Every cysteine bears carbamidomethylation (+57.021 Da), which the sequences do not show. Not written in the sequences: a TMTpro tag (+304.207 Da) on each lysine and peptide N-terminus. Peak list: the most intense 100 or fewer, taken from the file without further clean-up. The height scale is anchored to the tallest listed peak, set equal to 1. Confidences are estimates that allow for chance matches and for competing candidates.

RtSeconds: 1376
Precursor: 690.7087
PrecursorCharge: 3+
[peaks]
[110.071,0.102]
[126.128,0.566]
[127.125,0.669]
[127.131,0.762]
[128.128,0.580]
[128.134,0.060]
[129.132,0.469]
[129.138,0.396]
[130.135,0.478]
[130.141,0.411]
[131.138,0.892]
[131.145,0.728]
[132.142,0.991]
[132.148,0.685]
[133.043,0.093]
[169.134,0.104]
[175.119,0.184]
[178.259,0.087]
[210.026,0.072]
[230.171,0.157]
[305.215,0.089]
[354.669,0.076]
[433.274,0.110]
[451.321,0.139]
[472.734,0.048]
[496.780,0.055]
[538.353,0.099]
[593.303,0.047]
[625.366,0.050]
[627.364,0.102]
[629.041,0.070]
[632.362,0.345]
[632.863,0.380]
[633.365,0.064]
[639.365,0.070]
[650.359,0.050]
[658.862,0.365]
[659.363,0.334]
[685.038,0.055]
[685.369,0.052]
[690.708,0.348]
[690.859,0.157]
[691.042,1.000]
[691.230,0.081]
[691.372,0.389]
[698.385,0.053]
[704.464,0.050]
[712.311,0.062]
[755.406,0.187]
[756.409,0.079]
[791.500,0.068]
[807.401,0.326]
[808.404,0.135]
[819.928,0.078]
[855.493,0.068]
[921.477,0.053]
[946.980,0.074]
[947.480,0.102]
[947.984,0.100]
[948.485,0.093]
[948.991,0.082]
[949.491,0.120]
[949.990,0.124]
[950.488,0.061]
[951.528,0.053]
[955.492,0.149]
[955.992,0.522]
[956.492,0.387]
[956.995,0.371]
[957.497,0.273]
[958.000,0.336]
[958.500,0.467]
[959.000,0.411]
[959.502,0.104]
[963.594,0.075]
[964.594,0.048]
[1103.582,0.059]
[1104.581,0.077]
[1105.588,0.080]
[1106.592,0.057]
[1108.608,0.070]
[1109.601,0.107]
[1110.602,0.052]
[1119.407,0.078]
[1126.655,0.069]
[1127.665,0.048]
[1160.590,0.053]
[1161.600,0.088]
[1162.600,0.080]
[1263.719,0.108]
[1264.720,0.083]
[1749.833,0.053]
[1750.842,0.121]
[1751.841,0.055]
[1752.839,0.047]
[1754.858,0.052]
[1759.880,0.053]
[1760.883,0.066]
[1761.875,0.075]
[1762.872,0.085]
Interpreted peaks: 175.119 (y1 +R) | 963.594 (y5) | 1126.655 (y6 +Y) | 1263.719 (y7 +H) | 632.362 (y7++) | 433.274 (b1 +Q) | 593.303 (b2 +C) | 807.401 (b4 +VD) | 472.734 (b5++ +H) | 685.038 (parent-NH3+++) | 690.708 (parent+++) | 110.071 (immonium H) | 133.043 (immonium C(cam)) | 305.215 (whole tag) | 126.128 (tag reporter) | 127.125 (tag reporter) | 127.131 (tag reporter) | 128.128 (tag reporter) | 128.134 (tag reporter) | 129.132 (tag reporter) | 129.138 (tag reporter) | 130.135 (tag reporter) | 130.141 (tag reporter) | 131.138 (tag reporter) | 131.145 (tag reporter) | 132.142 (tag reporter) | 132.148 (tag reporter) | 632.863 (y7++ isotope) | 633.365 (y7++ 2nd isotope) | 685.369 (parent-NH3+++ isotope) | 808.404 (b4 isotope) | 964.594 (y5 isotope) | 1127.665 (y6 isotope) | 1264.720 (y7 isotope)
Peptide candidates:
1. QCVDHYNEIKR, probability 99%
Modifications: only the fixed ones
Formula: C77[13C]14H146N22[15N]4O26S
Calculated monoisotopic mass: 2069.0973 Da
Precursor error: +3.3 ppm
Bond coverage: 6 of 10
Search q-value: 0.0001
Protein match: NADH dehydrogenase [ubiquinone] 1 alpha subcomplex subunit 10, mitochondrial (Ndufa10, Q99LC3)
Residues: 182-192
Looks chimeric with: SCCSCCPVGCSK, charge 3, m/z 690.65; its peaks: 451.321 (y1) | 538.353 (y2) | 698.385 (y3) | 712.311 (b3) | 755.406 (y4) | 951.528 (y6) | 1119.407 (b6)

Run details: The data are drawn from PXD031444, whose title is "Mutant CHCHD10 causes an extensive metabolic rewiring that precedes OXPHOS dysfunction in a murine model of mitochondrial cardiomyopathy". Organism of origin: Mus musculus. Experimental condition: material: heart. Proteins were subjected to digestion with trypsin. Measured on Orbitrap Fusion Lumos (HCD).